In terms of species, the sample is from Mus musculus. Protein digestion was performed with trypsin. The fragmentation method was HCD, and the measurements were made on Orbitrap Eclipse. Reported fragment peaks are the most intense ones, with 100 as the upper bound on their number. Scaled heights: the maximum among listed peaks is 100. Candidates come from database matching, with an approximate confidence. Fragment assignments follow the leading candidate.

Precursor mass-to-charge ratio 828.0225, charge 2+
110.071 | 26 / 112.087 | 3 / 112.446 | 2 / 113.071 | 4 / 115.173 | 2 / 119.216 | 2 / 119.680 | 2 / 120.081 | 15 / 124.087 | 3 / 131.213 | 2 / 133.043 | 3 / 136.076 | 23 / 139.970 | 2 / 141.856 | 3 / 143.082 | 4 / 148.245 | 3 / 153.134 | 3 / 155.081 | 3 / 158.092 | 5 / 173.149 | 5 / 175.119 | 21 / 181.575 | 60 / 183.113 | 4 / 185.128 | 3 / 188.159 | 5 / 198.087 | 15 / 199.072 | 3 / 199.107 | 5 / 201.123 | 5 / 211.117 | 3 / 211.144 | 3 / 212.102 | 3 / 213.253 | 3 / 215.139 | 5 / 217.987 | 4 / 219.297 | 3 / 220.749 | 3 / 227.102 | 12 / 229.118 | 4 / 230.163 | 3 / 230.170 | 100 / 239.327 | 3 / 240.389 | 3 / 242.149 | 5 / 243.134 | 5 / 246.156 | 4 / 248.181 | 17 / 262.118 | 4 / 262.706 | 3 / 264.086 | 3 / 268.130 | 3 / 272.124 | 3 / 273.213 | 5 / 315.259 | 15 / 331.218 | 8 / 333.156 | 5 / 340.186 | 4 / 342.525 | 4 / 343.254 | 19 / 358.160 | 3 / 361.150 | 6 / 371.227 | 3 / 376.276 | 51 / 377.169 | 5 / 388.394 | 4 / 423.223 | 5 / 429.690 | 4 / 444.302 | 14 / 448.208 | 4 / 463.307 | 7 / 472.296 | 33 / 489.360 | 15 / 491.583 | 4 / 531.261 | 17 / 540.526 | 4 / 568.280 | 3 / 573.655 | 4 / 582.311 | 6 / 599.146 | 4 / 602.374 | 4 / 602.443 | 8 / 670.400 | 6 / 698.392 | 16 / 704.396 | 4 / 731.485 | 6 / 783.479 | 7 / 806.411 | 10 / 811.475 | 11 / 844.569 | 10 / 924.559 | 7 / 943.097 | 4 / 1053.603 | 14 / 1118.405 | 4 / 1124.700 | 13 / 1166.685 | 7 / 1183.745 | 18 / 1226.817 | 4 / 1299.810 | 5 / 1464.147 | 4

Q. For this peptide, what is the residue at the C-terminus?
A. K (lysine).

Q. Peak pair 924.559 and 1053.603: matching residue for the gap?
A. Spacing 129.044 -> glutamate (E), residue mass 129.043.

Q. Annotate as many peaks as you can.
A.
376.276,y1 +K[TMT6plex]
489.360,y2 +I
602.443,y3 +L
731.485,y4 +E
844.569,y5 +L
1183.745,y8 +PEI
343.254,b1 +[TMT6plex]-I
472.296,b2 +Q[Deamidated]
698.392,b4 +PE
811.475,b5 +I
924.559,b6 +L
1053.603,b7 +E
1166.685,b8 +L
315.259,a1
444.302,a2
670.400,a4
783.479,a5
340.186,int(PEI)
582.311,int(PEILE)
230.170,whole tag

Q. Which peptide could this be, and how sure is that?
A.
  [TMT6plex]-IQ[Deamidated]PEILELIK[TMT6plex], confident

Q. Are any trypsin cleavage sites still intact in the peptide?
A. No missed cleavages.

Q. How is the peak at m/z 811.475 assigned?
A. The signal at m/z 811.475 corresponds to b5, namely the first 5 residues (IQPEI), charge 1+.

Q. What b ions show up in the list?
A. b1, b2, b4, b5, b6, b7 and b8.

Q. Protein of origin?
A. Engulfment and cell motility protein 1 (Elmo1, Q8BPU7), residues 540 to 549; number of other genes with the same peptide: 1.